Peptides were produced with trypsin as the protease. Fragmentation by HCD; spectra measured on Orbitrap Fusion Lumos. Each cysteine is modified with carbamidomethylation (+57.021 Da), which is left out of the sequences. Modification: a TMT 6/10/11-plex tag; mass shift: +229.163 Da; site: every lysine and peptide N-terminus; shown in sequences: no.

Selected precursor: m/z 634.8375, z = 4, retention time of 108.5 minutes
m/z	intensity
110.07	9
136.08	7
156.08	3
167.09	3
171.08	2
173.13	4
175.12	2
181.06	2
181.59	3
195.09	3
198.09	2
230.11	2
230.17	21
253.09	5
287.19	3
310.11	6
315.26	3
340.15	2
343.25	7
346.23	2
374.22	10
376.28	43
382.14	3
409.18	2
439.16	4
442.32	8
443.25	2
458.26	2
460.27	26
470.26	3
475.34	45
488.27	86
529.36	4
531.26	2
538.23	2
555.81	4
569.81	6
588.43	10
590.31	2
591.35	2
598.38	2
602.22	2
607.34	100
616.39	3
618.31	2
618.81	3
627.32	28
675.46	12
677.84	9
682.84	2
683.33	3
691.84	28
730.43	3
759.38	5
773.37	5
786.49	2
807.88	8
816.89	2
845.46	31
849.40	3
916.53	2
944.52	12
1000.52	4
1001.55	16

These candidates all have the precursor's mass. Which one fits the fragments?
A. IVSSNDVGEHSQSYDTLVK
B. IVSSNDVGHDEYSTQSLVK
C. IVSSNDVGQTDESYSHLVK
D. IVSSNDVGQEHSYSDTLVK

B (IVSSNDVGHDEYSTQSLVK). Count of matched b and y ions: 12 for A, 17 for B, 11 for C and 11 for D.

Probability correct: 0.99
Identified fragments:
y1 376.28
y2 475.34
y3 588.43
y4 675.46
b1 343.25
b2 442.32
b3 529.36
b4 616.39
b5 730.43
b6 845.46
b7 944.52
b8 1001.55
b9^2+ 569.81
b10^2+ 627.32
b11^2+ 691.84
b12^2+ 773.37
b13^2+ 816.89
y5-17 786.49
b4-18 598.38
b10-18^2+ 618.31
b10-17^2+ 618.81
b11-18^2+ 682.84
b11-17^2+ 683.33
b13-18^2+ 807.88
a1 315.26
a7 916.53
int(GH-28) 167.09
int(GH) 195.09
int(TQ) 230.11
int(HD) 253.09
int(GHD) 310.11
int(HDE) 382.14
int(DVGH) 409.18
int(GHDE) 439.16
immonium H 110.07
immonium Y 136.08
tag ion 230.17